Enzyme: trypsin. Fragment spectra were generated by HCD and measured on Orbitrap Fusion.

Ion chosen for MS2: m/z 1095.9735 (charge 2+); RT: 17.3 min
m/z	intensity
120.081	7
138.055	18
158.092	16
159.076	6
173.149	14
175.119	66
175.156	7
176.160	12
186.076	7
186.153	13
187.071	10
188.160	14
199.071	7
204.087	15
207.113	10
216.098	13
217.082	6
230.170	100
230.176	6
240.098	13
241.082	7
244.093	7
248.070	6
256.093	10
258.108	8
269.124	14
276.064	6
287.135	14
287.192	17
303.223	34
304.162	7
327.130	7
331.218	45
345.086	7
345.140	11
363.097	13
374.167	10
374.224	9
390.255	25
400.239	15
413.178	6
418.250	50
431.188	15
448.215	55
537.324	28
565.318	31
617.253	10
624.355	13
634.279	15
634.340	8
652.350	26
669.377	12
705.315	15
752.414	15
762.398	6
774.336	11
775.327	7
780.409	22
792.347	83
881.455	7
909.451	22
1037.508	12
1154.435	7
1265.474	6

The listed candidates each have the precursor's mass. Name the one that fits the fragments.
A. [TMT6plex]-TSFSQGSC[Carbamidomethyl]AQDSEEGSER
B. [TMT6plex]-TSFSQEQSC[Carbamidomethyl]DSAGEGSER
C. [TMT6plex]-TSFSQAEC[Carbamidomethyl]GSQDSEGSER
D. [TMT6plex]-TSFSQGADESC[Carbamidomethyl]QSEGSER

Option B: [TMT6plex]-TSFSQEQSC[Carbamidomethyl]DSAGEGSER. Matched b and y fragment ions: 8 for A, 14 for B, 8 for C and 9 for D.

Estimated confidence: 0.99
Peak annotations: Imm-F 120.081, y(1)-NH3+ 158.092, SA internal 159.076, y(1)+ 175.119, GE internal 187.071, SE-H2O internal 199.071, SQ internal 216.098, SE internal 217.082, intact tag 230.170, QE-H2O internal 240.098, GEG internal 244.093, SC[Carbamidomethyl] internal 248.070, QE internal 258.108, C[Carbamidomethyl]D internal 276.064, y(2)-NH3+ 287.135, a(1)+ 303.223, y(2)+ 304.162, SQE-H2O internal 327.130, b(1)+ 331.218, SC[Carbamidomethyl]D-H2O internal 345.086, SQE internal 345.140, SC[Carbamidomethyl]D internal 363.097, y(3)-NH3+ 374.167, a(2)+ 390.255, b(2)-H2O+ 400.239, b(2)+ 418.250, y(4)-NH3+ 431.188, y(4)+ 448.215, a(3)+ 537.324, b(3)+ 565.318, y(6)-NH3+ 617.253, a(4)+ 624.355, y(6)+ 634.279, b(4)-H2O+ 634.340, b(4)+ 652.350, y(7)+ 705.315, a(5)+ 752.414, b(5)-H2O+ 762.398, y(8)-H2O+ 774.336, y(8)-NH3+ 775.327, b(5)+ 780.409, y(8)+ 792.347, a(6)+ 881.455, b(6)+ 909.451, b(7)+ 1037.508, y(11)+ 1154.435, y(12)-NH3+ 1265.474